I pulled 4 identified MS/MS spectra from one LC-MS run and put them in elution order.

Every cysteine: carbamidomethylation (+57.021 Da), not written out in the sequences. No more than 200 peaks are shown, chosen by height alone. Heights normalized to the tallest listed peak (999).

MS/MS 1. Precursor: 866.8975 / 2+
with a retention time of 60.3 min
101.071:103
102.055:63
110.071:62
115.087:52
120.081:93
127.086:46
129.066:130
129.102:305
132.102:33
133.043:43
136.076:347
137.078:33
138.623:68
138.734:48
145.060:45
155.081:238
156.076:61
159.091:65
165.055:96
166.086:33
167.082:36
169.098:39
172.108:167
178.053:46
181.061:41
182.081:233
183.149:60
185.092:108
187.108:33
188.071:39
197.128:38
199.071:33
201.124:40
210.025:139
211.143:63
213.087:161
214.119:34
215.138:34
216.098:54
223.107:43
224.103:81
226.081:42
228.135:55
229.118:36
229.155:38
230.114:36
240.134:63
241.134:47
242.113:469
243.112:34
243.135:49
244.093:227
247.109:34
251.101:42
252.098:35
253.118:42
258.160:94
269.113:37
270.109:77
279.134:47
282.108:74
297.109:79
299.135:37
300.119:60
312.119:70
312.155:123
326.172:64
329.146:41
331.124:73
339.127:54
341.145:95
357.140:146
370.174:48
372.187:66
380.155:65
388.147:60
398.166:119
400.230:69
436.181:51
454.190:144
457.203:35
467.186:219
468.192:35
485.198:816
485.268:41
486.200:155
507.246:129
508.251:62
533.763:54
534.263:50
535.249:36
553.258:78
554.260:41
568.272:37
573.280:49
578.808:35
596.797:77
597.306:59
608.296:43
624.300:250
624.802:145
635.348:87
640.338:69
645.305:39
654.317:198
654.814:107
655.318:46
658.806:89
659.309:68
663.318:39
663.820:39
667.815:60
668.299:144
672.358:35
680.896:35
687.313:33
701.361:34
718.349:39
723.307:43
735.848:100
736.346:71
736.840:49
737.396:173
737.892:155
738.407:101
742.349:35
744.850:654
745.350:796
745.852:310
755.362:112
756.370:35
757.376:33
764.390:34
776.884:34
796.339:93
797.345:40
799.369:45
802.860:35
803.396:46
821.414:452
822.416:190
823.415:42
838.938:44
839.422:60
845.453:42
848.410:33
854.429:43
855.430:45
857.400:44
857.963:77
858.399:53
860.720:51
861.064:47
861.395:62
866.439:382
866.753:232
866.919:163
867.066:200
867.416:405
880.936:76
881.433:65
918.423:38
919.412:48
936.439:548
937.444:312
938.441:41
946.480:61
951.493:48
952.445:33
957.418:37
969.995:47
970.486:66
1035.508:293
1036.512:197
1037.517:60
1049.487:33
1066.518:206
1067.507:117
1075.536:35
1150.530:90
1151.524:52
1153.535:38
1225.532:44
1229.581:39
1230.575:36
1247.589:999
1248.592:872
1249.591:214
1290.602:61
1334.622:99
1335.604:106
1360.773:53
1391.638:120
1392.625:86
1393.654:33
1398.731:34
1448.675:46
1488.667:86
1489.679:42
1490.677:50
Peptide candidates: {"GADPGSPDVN[Deamidated]GRTPIDY at M+1": "high"}
Ion assignments: y11 1247.589; y11 iso1 1248.592; b6 485.198; y14++ iso1 745.350; y14++ 744.850; y8 936.439; internal PGS 242.113; y7 821.414; Imm-Y 136.076; y8 iso1 937.444; y14++ iso2 745.852; y9 1035.508; y11++ 624.300; internal PG 155.081; y1 182.081; b3 244.093; b6-H2O 467.186; y11 iso2 1249.591; y9 iso1 1036.512; y7 iso1 822.416; internal DP 213.087; b6 iso1 486.200; internal DPGS 357.140; y11++ iso1 624.802; internal PGSPD 454.190; b2 129.066; y4 507.246; internal PDV 312.155; y13 1391.638; b5 398.166; internal SP 185.092; a2 101.071; y14-H2O++ 735.848; y12 1334.622; b4 341.145; b9 796.339; y10 1150.530; y12-H2O++ 658.806; internal PGS-H2O 224.103; y2 297.109; internal PGSPDV 553.258; internal DPG 270.109; internal SPD-H2O 282.108; y14-H2O++ iso1 736.346; y12-H2O++ iso1 659.309; b5-H2O 380.155; internal PID 326.172; internal PI 211.143; y4 iso1 508.251; internal SPD 300.119; y12++ 667.815; y9 iso2 1037.517; internal PI-CO 183.149; a3 216.098; y10 iso1 1151.524; a5 370.174; y8-NH3 919.412; y7-H2O 803.396; internal PG-CO 127.086; internal GS 145.060; b13 1225.532; y5 608.296; y7 iso2 823.415; b3-H2O 226.081; internal PGSPDV iso1 554.260; y8 iso2 938.441; internal ID-CO 201.124; b9 iso1 797.345; y11-H2O 1229.581; b15++ 718.349; y8-H2O 918.423; internal SP-H2O 167.082; internal ID 229.118; y11-H2O iso1 1230.575; a6 457.203; b6-H2O iso1 468.192; y6 764.390; y13-H2O++ 687.313; Imm-Y iso1 137.078

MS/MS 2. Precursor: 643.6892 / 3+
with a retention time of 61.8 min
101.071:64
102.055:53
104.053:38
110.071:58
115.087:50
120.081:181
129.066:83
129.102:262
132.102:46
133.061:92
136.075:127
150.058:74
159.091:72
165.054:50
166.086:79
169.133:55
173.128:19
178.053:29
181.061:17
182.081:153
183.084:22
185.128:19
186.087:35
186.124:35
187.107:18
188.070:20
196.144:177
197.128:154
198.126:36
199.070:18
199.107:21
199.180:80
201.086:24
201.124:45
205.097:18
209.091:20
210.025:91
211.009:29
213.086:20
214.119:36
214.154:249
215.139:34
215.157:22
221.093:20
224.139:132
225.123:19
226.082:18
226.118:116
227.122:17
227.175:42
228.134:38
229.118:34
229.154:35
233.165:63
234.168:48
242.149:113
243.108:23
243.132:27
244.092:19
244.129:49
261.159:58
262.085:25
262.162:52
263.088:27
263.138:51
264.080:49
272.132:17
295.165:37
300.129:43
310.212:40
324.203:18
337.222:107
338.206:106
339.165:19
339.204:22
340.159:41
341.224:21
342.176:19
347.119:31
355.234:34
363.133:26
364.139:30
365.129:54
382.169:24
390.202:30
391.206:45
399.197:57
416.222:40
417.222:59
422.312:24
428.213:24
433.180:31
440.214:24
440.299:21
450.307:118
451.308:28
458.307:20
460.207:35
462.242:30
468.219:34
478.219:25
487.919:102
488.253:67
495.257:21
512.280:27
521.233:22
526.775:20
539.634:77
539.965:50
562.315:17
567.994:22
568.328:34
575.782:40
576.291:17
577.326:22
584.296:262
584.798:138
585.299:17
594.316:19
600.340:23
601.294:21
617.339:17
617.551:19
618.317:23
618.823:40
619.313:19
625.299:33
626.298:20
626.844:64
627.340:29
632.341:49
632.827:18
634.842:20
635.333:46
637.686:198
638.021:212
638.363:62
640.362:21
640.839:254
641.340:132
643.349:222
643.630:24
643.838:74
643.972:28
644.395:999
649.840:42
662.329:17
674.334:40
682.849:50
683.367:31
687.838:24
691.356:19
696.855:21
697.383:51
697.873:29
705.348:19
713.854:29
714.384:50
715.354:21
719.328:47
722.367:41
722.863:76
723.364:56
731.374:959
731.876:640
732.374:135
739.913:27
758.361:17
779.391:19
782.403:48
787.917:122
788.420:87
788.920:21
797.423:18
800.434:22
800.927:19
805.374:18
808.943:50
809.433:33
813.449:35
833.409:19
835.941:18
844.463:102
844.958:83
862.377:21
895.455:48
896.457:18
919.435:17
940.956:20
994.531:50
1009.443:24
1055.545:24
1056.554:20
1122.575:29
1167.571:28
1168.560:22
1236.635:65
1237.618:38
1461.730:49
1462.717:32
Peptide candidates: {"QIIIPQNQVNRKSDIY": "very high"}
Ion assignments: y12++ 731.374; y12++ iso1 731.876; a2 214.154; prec-H2O+++ iso1 638.021; prec-H2O+++ 637.686; y1 182.081; y12++ iso2 732.374; b2-H2O 224.139; Imm-Y 136.075; y13++ 787.917; b4-H2O 450.307; internal PQ 226.118; b2 242.149; b3-H2O 337.222; b3-NH3 338.206; y14++ 844.463; y13++ iso1 788.420; y14++ iso1 844.958; internal II-CO 199.180; y12-NH3++ 722.863; y10 1236.635; a1 101.071; y12-NH3++ iso1 723.364; b14-H2O++ 808.943; y11++ 682.849; y8 994.531; y12 1461.730; y7 895.455; internal DI-CO 201.124; internal II 227.175; internal PQN 340.159; y12-H2O++ 722.367; y10++ 618.823; y11-NH3++ 674.334; internal QV 228.134; y2 295.165; internal VN 214.119; internal VN-CO 186.124; b3 355.234; internal PQNQ 468.219; internal DI 229.118; b14-NH3++ 809.433; y9 1122.575; b4-H2O iso1 451.308; internal QN 243.108; internal IPQ 339.204; y1 iso1 183.084; a2 iso1 215.157; y13++ iso2 788.920; b2-NH3 225.123; internal NQV 342.176; y14-NH3++ 835.941; y7 iso1 896.457; internal PQ iso1 227.122

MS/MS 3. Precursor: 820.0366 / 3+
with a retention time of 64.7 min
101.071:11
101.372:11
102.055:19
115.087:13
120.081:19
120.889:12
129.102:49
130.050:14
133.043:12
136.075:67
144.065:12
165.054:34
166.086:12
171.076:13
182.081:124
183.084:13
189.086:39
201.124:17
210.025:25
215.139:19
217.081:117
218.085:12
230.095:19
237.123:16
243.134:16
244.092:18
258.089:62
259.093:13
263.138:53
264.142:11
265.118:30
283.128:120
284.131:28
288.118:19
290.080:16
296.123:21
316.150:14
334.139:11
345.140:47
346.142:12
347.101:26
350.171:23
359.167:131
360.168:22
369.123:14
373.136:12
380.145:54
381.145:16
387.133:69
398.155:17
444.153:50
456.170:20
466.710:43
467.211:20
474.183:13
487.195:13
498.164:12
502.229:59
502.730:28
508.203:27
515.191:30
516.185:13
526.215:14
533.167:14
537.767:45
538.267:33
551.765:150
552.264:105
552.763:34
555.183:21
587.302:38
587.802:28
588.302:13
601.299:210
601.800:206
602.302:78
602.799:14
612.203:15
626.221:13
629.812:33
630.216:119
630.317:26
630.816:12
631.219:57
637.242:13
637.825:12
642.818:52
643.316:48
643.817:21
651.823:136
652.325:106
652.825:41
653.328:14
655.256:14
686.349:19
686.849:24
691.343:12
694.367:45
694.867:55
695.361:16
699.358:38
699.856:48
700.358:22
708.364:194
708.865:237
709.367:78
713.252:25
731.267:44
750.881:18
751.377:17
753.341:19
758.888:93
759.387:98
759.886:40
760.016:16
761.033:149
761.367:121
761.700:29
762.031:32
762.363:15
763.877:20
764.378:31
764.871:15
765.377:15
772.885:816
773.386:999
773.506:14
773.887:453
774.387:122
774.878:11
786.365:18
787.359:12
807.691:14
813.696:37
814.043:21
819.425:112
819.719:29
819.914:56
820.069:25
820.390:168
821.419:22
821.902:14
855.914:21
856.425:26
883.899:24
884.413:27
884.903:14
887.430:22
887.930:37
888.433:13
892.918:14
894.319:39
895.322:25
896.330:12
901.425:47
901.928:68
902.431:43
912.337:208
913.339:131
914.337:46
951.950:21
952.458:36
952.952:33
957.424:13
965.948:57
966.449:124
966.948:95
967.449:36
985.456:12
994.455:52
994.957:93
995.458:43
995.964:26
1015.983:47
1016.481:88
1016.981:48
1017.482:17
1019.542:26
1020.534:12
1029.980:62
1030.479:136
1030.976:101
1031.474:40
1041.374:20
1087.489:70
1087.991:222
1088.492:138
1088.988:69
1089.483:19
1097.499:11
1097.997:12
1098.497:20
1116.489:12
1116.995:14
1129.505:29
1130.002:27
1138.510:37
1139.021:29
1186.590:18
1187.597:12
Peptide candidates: {"RSDSRGGSEAVVTLEPCEGADTY at M+2": "very high"}
Ion assignments: b15++ iso1 773.386; b15++ 772.885; b15++ iso2 773.887; b14++ iso1 708.865; b21++ iso1 1087.991; b12++ 601.299; y8 912.337; b12++ iso1 601.800; b14++ 708.364; b11++ 551.765; b21++ iso2 1088.492; b13++ 651.823; b20++ iso1 1030.479; y8 iso1 913.339; b3 359.167; b18++ iso1 966.449; y1 182.081; b15++ iso3 774.387; y2 283.128; internal PCEGAD 630.216; internal SE 217.081; b13++ iso1 652.325; b11++ iso1 552.264; b20++ iso2 1030.976; b18++ iso2 966.948; b19++ iso1 994.957; b12++ iso2 602.302; b14++ iso2 709.367; b21++ 1087.489; internal EPC 387.133; b21++ iso3 1088.988; b17++ iso1 901.928; Imm-Y 136.075; internal PC 258.089; b20++ 1029.980; b10++ 502.229; internal PCEGAD iso1 631.219; b18++ 965.948; y3-H2O 380.145; b19++ 994.455; b13-H2O++ 642.818; internal PCEG 444.153; b13-H2O++ iso1 643.316; b14-NH3++ 699.856; internal GSEA 345.140; b17++ 901.425; y8 iso2 914.337; b9++ 466.710; b19++ iso2 995.458; b17++ iso2 902.431; b13++ iso2 652.825; b20++ iso3 1031.474; y8-H2O 894.319; internal SE-CO 189.086; b14-H2O++ 699.358; prec-NH3+++ 813.696; b18++ iso3 967.449; b11++ iso2 552.763; b15-NH3++ 764.378; internal PCEGA 515.191; y2-H2O 265.118; b22-NH3++ 1129.505; b10++ iso1 502.730; y2 iso1 284.131; b22-NH3++ iso1 1130.002; y5-H2O 508.203; b19++ iso3 995.964; internal CEG 347.101; y8-H2O iso1 895.322; b14-NH3++ iso1 700.358; b3 iso1 360.168; b13-H2O++ iso2 643.817; b9++ iso1 467.211; y9 1041.374; b15-H2O++ 763.877; internal SEA 288.118; Imm-E 102.055; internal PC-CO 230.095; internal TL 215.139; internal GAD 244.092; internal VT 201.124; y3 398.155; internal CE 290.080; internal LE 243.134; y3-H2O iso1 381.145; y6 655.256; y5 526.215; b13++ iso3 653.328; b17-NH3++ 892.918; b12++ iso3 602.799; internal EPC-H2O 369.123; y6-H2O 637.242; internal PC iso1 259.093; y1 iso1 183.084; internal GSEA iso1 346.142; Imm-C(cam) 133.043; y8-H2O iso2 896.330; internal EGAD 373.136; internal SE iso1 218.085

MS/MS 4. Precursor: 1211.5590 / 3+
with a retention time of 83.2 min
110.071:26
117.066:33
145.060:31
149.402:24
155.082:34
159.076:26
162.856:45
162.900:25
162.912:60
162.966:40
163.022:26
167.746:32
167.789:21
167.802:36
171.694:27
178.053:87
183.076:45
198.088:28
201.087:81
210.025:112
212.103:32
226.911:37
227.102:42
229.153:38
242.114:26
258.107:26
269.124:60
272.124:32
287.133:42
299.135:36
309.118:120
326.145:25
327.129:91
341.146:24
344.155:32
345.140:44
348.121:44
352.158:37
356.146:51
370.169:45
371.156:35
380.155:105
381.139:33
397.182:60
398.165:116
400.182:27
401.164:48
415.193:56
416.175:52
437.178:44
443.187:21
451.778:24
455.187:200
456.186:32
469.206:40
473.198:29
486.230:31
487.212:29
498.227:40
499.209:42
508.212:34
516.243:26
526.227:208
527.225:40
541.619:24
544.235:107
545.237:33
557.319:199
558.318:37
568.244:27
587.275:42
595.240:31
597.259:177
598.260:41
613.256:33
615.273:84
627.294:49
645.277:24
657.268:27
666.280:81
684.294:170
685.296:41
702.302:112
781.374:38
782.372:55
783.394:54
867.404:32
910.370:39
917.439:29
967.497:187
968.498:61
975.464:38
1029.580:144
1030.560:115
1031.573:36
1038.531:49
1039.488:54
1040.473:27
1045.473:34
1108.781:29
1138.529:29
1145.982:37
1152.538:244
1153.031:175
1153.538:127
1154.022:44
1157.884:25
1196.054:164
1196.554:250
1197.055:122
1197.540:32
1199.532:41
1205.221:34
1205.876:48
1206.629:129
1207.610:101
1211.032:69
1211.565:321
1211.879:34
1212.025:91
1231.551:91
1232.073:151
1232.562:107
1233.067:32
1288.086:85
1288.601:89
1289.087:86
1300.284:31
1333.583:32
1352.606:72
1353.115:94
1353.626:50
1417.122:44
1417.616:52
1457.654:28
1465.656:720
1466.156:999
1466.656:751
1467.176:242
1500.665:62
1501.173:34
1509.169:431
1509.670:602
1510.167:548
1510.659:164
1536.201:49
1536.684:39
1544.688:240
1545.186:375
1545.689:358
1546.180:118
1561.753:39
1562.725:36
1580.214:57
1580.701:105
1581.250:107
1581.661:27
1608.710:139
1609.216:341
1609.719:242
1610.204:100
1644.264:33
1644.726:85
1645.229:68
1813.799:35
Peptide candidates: {"EAGSAGAASPEELASPEERACPEEPAAPSPEPRVW at M+1": "high"}
Ion assignments: y21++ iso1 1196.554; y20++ 1152.538; b7-H2O 526.227; b6-H2O 455.187; y4 557.319; y8 967.497; b8-H2O 597.259; y20++ iso1 1153.031; b9-H2O 684.294; y21++ 1196.054; y11 1206.629; y20++ iso2 1153.538; y21++ iso2 1197.055; b5-H2O 398.165; b9 702.302; b7 544.235; b4-H2O 327.129; b8 615.273; b2 201.087; y27-NH3++ 1500.665; y8 iso1 968.498; internal EER-H2O 397.182; y29++ 1580.214; internal EER 415.193; y18++ 1039.488; b5 416.175; internal PEE 356.146; internal PEELAS 627.294; y9 1038.531; y28-NH3++ 1536.201; b2-H2O 183.076; b4 345.140; internal PE 227.102; a8 587.275; internal AGSA 287.133; b9-H2O iso1 685.296; b8-H2O iso1 598.260; y14 1561.753; b17-H2O 1536.684; y14++ 781.374; y4 iso1 558.318; y27-NH3++ iso1 1501.173; prec-H2O+++ 1205.221; b7 iso1 545.237; internal GS-CO 117.066; y31++ 1644.264; b6-H2O iso1 456.186; internal GS 145.060; internal EERA 486.230; b6 473.198; a7 516.243; b3 258.107; internal SA 159.076

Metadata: Taxon: Homo sapiens. Experimental condition: material: prefrontal cortex, sarkosyl-insoluble filament extract; clinical group: FTLD-TDP type C; extract: sarkosyl-insoluble, chymotrypsin digest; fraction: 1. The protease here was chymotrypsin. Precursors were fragmented using HCD; instrument: Q Exactive Plus.